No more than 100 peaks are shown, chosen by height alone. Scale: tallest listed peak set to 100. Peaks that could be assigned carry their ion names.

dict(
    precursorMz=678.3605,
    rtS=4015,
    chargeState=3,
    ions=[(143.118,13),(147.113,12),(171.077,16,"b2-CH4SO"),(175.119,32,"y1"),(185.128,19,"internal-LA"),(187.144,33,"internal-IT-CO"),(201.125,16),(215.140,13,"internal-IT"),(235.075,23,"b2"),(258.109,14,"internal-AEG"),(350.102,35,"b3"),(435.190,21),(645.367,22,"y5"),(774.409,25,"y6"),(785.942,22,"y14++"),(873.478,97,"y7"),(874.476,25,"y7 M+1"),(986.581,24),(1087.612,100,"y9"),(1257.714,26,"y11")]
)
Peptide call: M(ox)SDILAEGITIVEDINKR
ID confidence: 99%
Close rivals: none
Modifications: oxidation on M1
Calculated mass: 2032.0511 Da
Share of listed intensity explained: 85%
Cleavages seen: 9 of 17
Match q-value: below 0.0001
Protein: Syntaxin-binding protein 2 (Stxbp2, Q64324)
Residues: 47-64
Taxon: Mus musculus

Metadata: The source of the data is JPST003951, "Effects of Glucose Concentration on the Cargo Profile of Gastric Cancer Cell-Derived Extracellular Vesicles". organism=Mus musculus. Proteins were digested with trypsin. Instrument used: Q Exactive.